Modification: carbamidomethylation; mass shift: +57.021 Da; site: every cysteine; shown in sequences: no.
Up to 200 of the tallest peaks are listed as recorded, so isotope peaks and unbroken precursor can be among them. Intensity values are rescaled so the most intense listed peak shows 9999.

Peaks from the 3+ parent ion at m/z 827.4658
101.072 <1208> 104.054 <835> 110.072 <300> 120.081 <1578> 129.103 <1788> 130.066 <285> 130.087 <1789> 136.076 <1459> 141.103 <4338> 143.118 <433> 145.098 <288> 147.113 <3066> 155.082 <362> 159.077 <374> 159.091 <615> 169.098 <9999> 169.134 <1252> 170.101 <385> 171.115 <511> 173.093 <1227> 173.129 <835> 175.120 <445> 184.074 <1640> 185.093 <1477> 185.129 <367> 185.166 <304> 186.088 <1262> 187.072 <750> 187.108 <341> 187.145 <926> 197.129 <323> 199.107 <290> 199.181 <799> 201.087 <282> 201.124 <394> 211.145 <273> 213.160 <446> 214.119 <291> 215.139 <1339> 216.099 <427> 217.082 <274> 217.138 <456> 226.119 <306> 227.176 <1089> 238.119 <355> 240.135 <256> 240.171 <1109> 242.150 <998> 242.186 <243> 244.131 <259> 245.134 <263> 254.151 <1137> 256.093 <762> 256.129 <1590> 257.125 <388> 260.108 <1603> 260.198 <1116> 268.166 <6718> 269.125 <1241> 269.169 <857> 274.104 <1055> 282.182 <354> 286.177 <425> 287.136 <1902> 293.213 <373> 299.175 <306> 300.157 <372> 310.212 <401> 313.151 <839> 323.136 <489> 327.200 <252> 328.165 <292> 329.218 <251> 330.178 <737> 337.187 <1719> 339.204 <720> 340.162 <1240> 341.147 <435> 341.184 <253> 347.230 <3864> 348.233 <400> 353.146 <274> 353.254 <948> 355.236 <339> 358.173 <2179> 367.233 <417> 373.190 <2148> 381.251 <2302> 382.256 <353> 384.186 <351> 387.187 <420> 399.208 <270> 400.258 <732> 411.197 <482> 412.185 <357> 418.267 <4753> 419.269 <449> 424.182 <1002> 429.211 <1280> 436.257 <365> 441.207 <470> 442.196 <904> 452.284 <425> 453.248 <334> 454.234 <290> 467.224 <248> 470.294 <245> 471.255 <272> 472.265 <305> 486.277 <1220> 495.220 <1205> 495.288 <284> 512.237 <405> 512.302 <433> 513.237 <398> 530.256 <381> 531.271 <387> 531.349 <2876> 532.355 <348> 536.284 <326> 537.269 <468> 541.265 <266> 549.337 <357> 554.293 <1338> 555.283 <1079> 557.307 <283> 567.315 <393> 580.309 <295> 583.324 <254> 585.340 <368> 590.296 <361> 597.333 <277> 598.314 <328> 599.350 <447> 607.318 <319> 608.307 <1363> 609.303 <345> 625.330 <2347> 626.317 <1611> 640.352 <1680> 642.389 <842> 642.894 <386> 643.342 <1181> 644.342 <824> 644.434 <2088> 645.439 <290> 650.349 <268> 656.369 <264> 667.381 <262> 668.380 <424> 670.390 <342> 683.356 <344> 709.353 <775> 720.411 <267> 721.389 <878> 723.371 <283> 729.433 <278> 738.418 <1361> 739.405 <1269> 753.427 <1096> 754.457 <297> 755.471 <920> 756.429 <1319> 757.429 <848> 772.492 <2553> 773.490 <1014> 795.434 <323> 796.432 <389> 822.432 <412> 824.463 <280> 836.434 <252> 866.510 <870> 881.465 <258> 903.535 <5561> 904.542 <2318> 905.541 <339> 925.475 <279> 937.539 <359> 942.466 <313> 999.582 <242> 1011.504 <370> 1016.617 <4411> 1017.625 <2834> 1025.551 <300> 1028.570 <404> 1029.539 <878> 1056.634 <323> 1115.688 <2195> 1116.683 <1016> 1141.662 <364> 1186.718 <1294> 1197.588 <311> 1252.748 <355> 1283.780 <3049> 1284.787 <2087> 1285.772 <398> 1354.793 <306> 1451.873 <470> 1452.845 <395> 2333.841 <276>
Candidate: ATNAATLLGESPAPAVLMQILASLK
Reliability: confident
Alternatives: none
Calculated monoisotopic mass: 2479.3720 Da
Mass error: +1.4 ppm
Matched intensity: 74%
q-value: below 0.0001
From protein: Serine palmitoyltransferase 2 (NCU00447, Q7RXZ7)
Protein positions: 469-493
Precursor neutral mass: 2479.376 Da
Residues the ladder does not order: A1-T2, G9-S11, P12-A13
Annotation: 147.113 -> y1 | 260.198 -> y2 | 347.230 -> y3 | 418.267 -> y4 | 531.349 -> y5 | 644.434 -> y6 | 772.492 -> y7 | 903.535 -> y8 | 1016.617 -> y9 | 1115.688 -> y10 | 1186.718 -> y11 | 1283.780 -> y12 | 642.389 -> y12^2+ | 1451.873 -> y14 | 173.093 -> b2 | 287.136 -> b3 | 358.173 -> b4 | 429.211 -> b5 | 530.256 -> b6 | 643.342 -> b7 | 756.429 -> b8 | 129.103 -> y1-18 | 130.087 -> y1-17 | 242.186 -> y2-18 | 329.218 -> y3-18 | 400.258 -> y4-18 | 201.124 -> y4-17^2+ | 755.471 -> y7-17 | 999.582 -> y9-17 | 549.337 -> y10-18^2+ | 155.082 -> b2-18 | 269.125 -> b3-18 | 340.162 -> b4-18 | 341.147 -> b4-17 | 411.197 -> b5-18 | 412.185 -> b5-17 | 625.330 -> b7-18 | 626.317 -> b7-17 | 738.418 -> b8-18 | 739.405 -> b8-17 | 795.434 -> b9-18 | 796.432 -> b9-17 | 925.475 -> b10-17 | 1011.504 -> b11-18 | 145.098 -> a2 | 330.178 -> a4 | 141.103 -> internal-PA-28 | 143.118 -> internal-LG-28 | 159.077 -> internal-AS | 169.098 -> internal-PA | 171.115 -> internal-LG | 185.093 -> internal-SP | 185.129 -> internal-LA | 185.166 -> internal-VL-28 | 186.088 -> internal-NA | 187.072 -> internal-GE | 187.145 -> internal-TL-28 | 197.129 -> internal-TL-18 | 199.181 -> internal-LL-28 | 213.160 -> internal-VL | 215.139 -> internal-TL | 216.099 -> internal-TN | 217.082 -> internal-ES | 217.138 -> internal-LM-28 | 226.119 -> internal-AAT-18 | 227.176 -> internal-LL | 238.119 -> internal-SPA-18 | 240.135 -> internal-APA | 242.150 -> internal-QI | 244.131 -> internal-AAT | 245.134 -> internal-LM | 256.093 -> internal-GES-18 | 256.129 -> internal-SPA | 257.125 -> internal-NAA | 260.108 -> internal-MQ | 268.166 -> internal-PAV | 274.104 -> internal-GES | 286.177 -> internal-ATL | 300.157 -> internal-LGE | 337.187 -> internal-PAPA | 339.204 -> internal-APAV | 355.236 -> internal-QIL | 373.190 -> internal-LMQ | 381.251 -> internal-PAVL | 387.187 -> internal-LGES | 436.257 -> internal-PAPAV | 486.277 -> internal-LMQI | 640.352 -> internal-PAVLMQ | 101.072 -> imm Q | 104.054 -> imm M | 170.101 -> internal-PA isotope | 269.169 -> internal-PAV isotope | 348.233 -> y3 isotope | 382.256 -> internal-PAVL isotope | 419.269 -> y4 isotope | 532.355 -> y5 isotope | 642.894 -> y12^2+ isotope | 644.342 -> b7 isotope | 645.439 -> y6 isotope | 757.429 -> b8 isotope | 773.490 -> y7 isotope | 904.542 -> y8 isotope | 905.541 -> y8 2nd isotope | 1017.625 -> y9 isotope | 1116.683 -> y10 isotope | 1284.787 -> y12 isotope

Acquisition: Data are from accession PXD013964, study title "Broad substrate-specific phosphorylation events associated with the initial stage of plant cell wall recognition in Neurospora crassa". The sample was prepared from Neurospora crassa. Recorded for this sample: strain: FGSC 2489; genotype: wild type; medium: Vogel's salts, pre-grown on 2% sucrose; treatment: cellobiose; dose: 0.5%; time: 2 minute. The protease here was trypsin. Recorded on Q Exactive.